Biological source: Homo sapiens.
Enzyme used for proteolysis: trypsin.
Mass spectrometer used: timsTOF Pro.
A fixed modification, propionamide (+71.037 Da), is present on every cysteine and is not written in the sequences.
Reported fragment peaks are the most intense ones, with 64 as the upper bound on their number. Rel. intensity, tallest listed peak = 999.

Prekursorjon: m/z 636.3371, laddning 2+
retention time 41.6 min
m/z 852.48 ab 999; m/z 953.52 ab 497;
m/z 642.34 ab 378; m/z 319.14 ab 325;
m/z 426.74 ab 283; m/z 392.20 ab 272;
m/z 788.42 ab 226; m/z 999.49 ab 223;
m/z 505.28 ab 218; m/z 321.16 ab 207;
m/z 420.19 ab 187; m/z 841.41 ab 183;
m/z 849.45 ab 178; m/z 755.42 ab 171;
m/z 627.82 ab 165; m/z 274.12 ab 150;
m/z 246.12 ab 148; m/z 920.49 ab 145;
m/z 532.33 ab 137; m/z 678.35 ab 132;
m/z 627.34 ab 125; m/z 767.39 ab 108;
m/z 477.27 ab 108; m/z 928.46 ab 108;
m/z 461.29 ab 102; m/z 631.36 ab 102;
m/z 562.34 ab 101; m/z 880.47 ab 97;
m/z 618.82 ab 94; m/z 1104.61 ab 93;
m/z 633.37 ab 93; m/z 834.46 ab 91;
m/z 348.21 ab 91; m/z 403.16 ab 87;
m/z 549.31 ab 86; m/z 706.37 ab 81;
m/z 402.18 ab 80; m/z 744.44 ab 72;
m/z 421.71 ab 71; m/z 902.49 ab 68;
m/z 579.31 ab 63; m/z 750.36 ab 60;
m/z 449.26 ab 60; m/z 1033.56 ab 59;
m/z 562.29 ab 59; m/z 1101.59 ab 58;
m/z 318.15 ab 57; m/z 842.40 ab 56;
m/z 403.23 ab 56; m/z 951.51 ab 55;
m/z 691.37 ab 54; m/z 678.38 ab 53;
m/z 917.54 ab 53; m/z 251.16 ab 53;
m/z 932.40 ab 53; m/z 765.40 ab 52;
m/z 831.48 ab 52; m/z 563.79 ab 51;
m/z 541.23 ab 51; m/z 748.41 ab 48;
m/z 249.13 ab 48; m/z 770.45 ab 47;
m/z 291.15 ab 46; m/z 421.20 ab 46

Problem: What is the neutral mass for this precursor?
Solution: Using (m/z − 1.00728) × 2, the mass is 1270.660 Da.

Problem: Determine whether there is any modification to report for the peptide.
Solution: No modification to report.

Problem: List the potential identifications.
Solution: NGFTPLHIACK
Confidence in the match: 99%
Runners-up: none in contention

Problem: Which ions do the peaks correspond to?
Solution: y7 at 852.48; y8 at 953.52; y5 at 642.34; b3 at 319.14; y7(2+) at 426.74; y3 at 392.20; y4 at 505.28; y2 at 321.16; b4 at 420.19; y6 at 755.42; precursor-17(2+) at 627.82; int PLHIA at 532.33; b7 at 767.39; y8(2+) at 477.27; int PLHI at 461.29; b8 at 880.47; int PLH at 348.21; b4-17 at 403.16; int PLHIAC at 706.37; b4-18 at 402.18; y10(2+) at 579.31; b7-17 at 750.36; b9 at 951.51; a3 at 291.15

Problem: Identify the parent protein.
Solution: Ankyrin-1 (ANK1, P16157), residues 370 to 380; the same sequence is also encoded elsewhere (other genes: 2).

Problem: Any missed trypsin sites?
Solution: Missed sites: 0.